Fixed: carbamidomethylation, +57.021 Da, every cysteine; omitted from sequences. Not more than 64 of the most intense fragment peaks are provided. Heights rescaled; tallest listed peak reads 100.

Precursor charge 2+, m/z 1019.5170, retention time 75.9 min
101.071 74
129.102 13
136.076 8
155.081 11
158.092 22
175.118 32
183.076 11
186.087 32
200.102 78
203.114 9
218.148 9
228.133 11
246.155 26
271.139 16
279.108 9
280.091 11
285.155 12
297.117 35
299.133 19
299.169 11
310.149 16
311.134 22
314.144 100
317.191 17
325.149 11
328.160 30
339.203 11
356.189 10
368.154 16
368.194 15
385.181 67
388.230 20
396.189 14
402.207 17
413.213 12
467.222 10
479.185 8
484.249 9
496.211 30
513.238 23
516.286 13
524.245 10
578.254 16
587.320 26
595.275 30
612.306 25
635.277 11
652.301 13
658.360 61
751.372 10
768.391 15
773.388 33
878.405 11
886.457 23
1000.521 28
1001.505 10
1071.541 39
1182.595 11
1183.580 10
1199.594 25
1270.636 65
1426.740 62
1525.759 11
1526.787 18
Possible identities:
1) NAQAQVGVAQANIDAAQAAAR (confidence 0.99)
Modified residues: none
Molecular formula: C83H140N30O30
Mass error: -7.7 ppm
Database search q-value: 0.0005
Measured neutral mass: 2037.019 Da
Order not fixed by the main ion series: N1-A2, G7-V8
Annotation: {"immonium Q": 101.071, "a2": 158.092, "y1": 175.118, "b2": 186.087, "internal AQ": 200.102, "internal QV": 228.133, "y2": 246.155, "internal AQA": 271.139, "internal QVG": 285.155, "b3-17": 297.117, "internal AQV": 299.169, "b3": 314.144, "y3": 317.191, "internal QAQ": 328.160, "internal AQVG": 356.189, "b4-17": 368.154, "b4": 385.181, "y4": 388.230, "b5-17": 496.211, "b5": 513.238, "y5": 516.286, "y6": 587.320, "b6-17": 595.275, "b6": 612.306, "b7-17": 652.301, "y7": 658.360, "b8-17": 751.372, "b8": 768.391, "y8": 773.388, "y9": 886.457, "y10": 1000.521, "y11": 1071.541, "y12-17": 1182.595, "y12": 1199.594, "y13": 1270.636, "y15": 1426.740}

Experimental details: Digestion was done with trypsin. The peptide ions were fragmented by HCD; the mass spectrometer was Q Exactive.